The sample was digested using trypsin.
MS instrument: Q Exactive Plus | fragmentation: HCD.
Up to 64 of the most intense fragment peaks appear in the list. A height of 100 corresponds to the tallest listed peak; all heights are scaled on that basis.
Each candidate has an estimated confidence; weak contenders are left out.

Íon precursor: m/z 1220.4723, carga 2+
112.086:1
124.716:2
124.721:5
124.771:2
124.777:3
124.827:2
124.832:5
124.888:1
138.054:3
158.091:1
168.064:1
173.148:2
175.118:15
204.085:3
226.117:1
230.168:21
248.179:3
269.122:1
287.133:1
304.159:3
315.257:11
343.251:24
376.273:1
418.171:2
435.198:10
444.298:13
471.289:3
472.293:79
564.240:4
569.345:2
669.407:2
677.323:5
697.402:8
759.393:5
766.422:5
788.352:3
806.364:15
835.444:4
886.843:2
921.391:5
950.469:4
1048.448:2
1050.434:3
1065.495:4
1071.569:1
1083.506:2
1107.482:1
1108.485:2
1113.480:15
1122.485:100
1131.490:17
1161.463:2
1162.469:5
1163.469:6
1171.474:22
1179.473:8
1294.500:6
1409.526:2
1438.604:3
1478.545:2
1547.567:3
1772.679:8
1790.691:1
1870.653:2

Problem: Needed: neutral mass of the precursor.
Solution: That works out to 2438.930 Da: (m/z − 1.00728) × 2.

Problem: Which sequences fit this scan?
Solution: [TMT6plex]-LEPQS[Phospho]S[Phospho]DDEEDELEMER 99%

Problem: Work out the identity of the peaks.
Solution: 112.086 immonium R-17 | 158.091 y1-17 | 175.118 y1 | 226.117 int. PQ | 230.168 cleaved tag | 287.133 y2-17 | 304.159 y2 | 315.257 a1 | 343.251 b1 | 418.171 y3-17 | 435.198 y3 | 444.298 a2 | 472.293 b2 | 564.240 y4 | 569.345 b3 | 669.407 a4 | 677.323 y5 | 697.402 b4 | 766.422 b5-98 | 788.352 y6-18 | 806.364 y6 | 921.391 y7 | 1048.448 b7-98 | 1050.434 y8 | 1161.463 y9-18 | 1163.469 b8-98 | 1171.474 prec-98^2 | 1179.473 y9 | 1294.500 y10 | 1409.526 y11 | 1478.545 y12-98 | 1870.653 y15-98

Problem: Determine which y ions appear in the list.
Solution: y1, y2, y3, y4, y5, y6, y7, y8, y9, y10 and y11.